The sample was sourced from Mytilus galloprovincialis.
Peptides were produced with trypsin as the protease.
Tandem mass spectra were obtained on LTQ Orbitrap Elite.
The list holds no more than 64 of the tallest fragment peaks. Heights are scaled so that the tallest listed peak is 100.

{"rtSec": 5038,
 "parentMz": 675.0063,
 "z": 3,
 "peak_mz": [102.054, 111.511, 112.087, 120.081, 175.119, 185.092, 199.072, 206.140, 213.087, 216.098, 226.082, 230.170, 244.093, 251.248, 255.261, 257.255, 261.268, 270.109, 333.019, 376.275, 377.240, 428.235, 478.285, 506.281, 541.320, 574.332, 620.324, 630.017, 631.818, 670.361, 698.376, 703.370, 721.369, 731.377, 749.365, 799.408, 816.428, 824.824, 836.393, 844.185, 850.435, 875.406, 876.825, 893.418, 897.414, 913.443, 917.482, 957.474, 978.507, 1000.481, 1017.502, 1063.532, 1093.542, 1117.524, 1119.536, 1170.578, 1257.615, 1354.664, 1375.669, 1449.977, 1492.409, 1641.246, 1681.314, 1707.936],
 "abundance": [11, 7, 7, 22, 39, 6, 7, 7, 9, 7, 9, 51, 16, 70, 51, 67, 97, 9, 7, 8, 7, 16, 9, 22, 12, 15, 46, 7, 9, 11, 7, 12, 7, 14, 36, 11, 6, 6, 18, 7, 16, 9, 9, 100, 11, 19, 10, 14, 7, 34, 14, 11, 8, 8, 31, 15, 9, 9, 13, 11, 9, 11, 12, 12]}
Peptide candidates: {"[TMT6plex]-FENESGLSNEEINRR": "secure"}
Modified residues: a TMT 6/10/11-plex tag on the N-terminus | Bonds covered: 10 of 14 | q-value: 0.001 | Species: Mytilus galloprovincialis | Observed mass: 2021.997 Da
Matched peaks: 175.119 is y1, 816.428 is y6, 1017.502 is y8, 377.240 is b1, 506.281 is b2, 620.324 is b3, 749.365 is b4, 836.393 is b5, 893.418 is b6, 1093.542 is b8, 428.235 is y3-NH3, 541.320 is y4-NH3, 670.361 is y5-NH3, 799.408 is y6-NH3, 913.443 is y7-NH3, 1000.481 is y8-NH3, 1170.578 is y10-NH3, 1257.615 is y11-NH3, 875.406 is b6-H2O, 478.285 is a2, 721.369 is a4, 102.054 is Imm-E, 112.087 is Imm-R-NH3, 120.081 is Imm-F, 230.170 is intact tag